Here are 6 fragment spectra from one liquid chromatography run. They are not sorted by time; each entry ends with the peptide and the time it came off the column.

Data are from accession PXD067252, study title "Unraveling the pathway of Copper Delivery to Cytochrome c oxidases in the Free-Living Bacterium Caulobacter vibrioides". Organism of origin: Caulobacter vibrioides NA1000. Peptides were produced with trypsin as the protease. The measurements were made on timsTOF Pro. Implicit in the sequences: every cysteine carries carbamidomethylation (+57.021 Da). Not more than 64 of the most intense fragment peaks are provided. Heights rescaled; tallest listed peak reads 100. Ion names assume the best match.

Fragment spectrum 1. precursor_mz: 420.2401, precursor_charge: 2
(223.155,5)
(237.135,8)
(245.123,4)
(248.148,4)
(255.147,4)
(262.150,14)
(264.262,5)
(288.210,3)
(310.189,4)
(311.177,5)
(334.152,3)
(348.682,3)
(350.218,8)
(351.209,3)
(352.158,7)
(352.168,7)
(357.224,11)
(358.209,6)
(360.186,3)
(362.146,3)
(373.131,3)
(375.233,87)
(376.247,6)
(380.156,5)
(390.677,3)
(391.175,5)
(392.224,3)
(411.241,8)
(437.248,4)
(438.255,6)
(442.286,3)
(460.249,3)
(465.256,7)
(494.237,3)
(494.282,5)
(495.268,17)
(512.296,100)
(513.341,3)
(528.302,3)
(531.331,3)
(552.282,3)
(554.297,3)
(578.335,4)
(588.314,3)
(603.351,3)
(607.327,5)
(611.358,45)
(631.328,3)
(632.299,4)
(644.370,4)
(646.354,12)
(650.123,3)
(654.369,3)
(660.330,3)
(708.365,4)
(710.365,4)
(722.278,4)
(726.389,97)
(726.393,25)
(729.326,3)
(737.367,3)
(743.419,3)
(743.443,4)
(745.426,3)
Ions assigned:
ion	m/z
internal VH	237.135
y2-NH3+	245.123
y2+	262.150
internal VHI	350.218
y3-H2O+	357.224
y3-NH3+	358.209
y3+	375.233
parent-H2O++	411.241
internal VHIS	437.248
y4-H2O+	494.282
y4-NH3+	495.268
y4+	512.296
b5+	578.335
y5+	611.358
y6-H2O+	708.365
y6+	726.389
Sequences that fit:
1. IDVHISR (0.99)
Elution time: 24.1 minutes

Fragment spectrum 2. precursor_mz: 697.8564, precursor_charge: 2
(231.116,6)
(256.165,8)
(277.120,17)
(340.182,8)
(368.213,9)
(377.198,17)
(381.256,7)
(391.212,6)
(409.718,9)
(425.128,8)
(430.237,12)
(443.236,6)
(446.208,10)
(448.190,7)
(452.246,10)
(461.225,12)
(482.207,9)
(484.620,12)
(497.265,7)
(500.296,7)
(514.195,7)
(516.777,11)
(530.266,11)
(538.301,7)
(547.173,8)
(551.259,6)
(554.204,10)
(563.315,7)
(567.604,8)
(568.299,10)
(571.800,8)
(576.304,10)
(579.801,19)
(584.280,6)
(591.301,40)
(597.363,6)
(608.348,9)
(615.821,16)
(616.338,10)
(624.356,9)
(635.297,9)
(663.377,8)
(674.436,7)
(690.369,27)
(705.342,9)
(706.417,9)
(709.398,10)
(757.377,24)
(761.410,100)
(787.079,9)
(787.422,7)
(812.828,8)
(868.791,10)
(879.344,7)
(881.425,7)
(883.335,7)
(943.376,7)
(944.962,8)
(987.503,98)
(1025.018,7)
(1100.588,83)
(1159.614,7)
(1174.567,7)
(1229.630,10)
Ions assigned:
ion	m/z
y2-H2O+	277.120
y10++	576.304
b5+	591.301
b6+	690.369
y6+	705.342
b7+	761.410
b9+	987.503
b10+	1100.588
b11+	1229.630
Sequences that fit:
1. GWHPIVAPEIEF (0.99)
Elution time: 44.3 minutes

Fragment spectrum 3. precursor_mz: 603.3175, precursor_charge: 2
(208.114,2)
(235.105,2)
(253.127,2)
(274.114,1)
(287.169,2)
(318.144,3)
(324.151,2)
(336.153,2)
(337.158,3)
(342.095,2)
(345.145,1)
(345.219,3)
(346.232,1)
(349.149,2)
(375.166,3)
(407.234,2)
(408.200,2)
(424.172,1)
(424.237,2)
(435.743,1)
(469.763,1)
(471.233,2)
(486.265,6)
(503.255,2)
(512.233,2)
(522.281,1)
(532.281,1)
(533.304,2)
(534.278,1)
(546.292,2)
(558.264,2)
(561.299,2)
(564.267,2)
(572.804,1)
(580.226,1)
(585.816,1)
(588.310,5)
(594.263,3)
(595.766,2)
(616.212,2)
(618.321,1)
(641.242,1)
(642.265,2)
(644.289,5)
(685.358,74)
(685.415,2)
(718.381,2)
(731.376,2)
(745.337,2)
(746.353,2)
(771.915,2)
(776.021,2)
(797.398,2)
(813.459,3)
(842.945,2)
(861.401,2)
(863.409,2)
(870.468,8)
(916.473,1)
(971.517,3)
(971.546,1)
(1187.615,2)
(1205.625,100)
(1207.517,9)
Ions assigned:
ion	m/z
b2+	235.105
internal TGK	287.169
b3-H2O+	318.144
b3+	336.153
y3+	345.219
b4-H2O+	375.166
y8++	407.234
y9++	435.743
y10++	486.265
b5-H2O+	503.255
y6+	588.310
b6+	618.321
y7+	685.358
y8+	813.459
b9+	861.401
y9+	870.468
y10+	971.517
parent+	1205.625
Sequences that fit:
1. SFTGKPGADAVR (0.99)
Elution time: 17.8 minutes

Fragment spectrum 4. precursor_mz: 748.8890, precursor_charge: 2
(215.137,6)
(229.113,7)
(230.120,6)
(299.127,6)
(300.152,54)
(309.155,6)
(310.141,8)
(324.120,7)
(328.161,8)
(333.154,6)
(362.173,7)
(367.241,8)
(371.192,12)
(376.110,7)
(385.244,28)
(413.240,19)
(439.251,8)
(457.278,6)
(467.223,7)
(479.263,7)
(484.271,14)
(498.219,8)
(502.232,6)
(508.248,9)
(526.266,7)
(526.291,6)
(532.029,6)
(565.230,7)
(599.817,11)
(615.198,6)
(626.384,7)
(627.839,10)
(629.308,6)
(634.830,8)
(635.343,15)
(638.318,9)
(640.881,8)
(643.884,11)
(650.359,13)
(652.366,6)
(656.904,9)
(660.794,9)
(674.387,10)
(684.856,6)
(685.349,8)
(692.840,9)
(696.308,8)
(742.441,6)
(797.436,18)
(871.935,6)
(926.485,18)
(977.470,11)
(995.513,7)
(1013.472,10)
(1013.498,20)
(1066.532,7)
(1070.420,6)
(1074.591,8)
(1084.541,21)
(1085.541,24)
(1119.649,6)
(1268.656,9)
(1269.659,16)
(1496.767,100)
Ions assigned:
ion	m/z
b2+	229.113
b3+	300.152
internal DAIA	371.192
a4+	385.244
b4+	413.240
b5+	484.271
y11++	634.830
y5+	650.359
y6+	797.436
y7+	926.485
y8-H2O+	995.513
y8+	1013.498
y9-H2O+	1066.532
y9+	1084.541
y9+ iso1	1085.541
y11+	1268.656
parent+	1496.767
Sequences that fit:
1. LDAIASEFEAFRK (0.99)
Elution time: 37.5 minutes

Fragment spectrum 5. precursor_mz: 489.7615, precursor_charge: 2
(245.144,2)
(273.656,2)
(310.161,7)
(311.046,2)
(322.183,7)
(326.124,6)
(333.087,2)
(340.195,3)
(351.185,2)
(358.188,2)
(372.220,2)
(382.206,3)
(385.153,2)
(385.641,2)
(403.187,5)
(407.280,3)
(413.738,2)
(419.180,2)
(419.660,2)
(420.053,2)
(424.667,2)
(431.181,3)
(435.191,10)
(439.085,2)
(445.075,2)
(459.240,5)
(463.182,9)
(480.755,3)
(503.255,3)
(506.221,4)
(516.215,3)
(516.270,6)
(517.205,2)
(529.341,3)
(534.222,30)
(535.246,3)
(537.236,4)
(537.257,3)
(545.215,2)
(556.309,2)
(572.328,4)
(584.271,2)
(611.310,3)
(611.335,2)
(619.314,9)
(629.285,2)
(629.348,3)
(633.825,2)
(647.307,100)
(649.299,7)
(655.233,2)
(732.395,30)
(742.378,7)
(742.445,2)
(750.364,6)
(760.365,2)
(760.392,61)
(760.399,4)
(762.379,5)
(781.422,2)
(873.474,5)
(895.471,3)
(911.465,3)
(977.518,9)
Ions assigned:
ion	m/z
b3+	326.124
a4+	435.191
b4+	463.182
parent-H2O++	480.755
b5-H2O+	516.215
b5+	534.222
a6+	619.314
b6+	647.307
a7+	732.395
b7-H2O+	742.378
b7+	760.392
b8+	873.474
Sequences that fit:
1. MGHHALILS (0.95)
Elution time: 25.6 minutes

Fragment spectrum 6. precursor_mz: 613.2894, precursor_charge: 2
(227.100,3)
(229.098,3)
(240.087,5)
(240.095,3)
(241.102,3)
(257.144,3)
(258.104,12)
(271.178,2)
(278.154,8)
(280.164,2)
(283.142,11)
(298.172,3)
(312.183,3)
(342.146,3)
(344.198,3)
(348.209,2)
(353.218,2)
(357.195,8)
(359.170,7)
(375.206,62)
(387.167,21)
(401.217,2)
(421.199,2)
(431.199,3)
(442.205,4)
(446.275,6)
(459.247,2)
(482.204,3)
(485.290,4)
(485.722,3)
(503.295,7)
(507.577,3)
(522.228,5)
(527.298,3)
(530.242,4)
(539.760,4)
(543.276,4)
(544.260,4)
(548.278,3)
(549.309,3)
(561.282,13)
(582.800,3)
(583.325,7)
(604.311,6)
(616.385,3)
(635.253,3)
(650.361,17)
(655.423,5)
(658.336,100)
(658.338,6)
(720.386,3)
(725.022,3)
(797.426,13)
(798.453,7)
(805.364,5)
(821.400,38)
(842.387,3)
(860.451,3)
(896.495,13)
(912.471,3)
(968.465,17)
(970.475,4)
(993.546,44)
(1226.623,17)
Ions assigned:
ion	m/z
b2-H2O+	240.095
b2+	258.104
y2+	278.154
y3-H2O+	357.195
y3+	375.206
b3-H2O+	387.167
y4-H2O+	543.276
y4-NH3+	544.260
y4+	561.282
y5+	658.338
y6+	821.400
y7+	968.465
Sequences that fit:
1. EQFYPWPMK (0.99)
Elution time: 40.6 minutes